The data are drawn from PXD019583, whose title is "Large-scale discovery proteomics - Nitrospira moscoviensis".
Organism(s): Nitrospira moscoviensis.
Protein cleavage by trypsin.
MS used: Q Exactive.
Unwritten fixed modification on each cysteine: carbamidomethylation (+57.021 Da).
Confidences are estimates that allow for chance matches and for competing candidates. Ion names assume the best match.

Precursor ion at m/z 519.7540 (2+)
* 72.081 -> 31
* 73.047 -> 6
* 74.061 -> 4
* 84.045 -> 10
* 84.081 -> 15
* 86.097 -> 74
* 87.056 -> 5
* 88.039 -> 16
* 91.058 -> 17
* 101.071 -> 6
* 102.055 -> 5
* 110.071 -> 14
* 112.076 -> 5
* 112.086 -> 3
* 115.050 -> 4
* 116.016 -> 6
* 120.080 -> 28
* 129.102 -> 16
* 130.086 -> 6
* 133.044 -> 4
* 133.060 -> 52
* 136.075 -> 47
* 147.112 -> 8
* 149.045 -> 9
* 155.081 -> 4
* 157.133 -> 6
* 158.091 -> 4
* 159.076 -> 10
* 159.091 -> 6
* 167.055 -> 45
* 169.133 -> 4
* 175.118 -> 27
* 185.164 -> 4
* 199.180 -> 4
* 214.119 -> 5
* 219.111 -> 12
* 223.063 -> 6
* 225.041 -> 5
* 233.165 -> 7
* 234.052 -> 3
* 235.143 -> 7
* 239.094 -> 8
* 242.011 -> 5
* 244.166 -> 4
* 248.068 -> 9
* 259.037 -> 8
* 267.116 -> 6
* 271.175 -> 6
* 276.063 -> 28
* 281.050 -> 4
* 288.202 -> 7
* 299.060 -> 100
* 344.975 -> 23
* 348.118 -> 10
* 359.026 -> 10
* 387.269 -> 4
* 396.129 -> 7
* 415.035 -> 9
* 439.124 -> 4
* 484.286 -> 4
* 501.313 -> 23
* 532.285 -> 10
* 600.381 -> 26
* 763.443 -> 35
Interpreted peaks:
  175.12 y(1)+ +R
  288.20 y(2)+ +L
  387.27 y(3)+ +V
  501.31 y(4)+ +N
  600.38 y(5)+ +V
  763.44 y(6)+ +Y
  276.06 b(2)+ +DC
  439.12 b(3)+ +Y
  158.09 y(1)-NH3+
  271.18 y(2)-NH3+
  484.29 y(4)-NH3+
  88.04 a(1)+
  248.07 a(2)+
  72.08 immonium V
  86.10 immonium L/I
  87.06 immonium N
  112.09 immonium R-NH3
  133.04 immonium C(cam)
  136.08 immonium Y
Peptide: DCYVNVLR (0.99)
Modifications: only the fixed ones; Calculated monoisotopic mass: 1037.4964 Da; Error: -2.9 ppm; Source protein: Exo-alpha-sialidase (NITMOv2_0447, A0A0K2G7E8); Species: Nitrospira moscoviensis; Precursor neutral mass: 1037.493 Da; Order taken from the database: D1-C2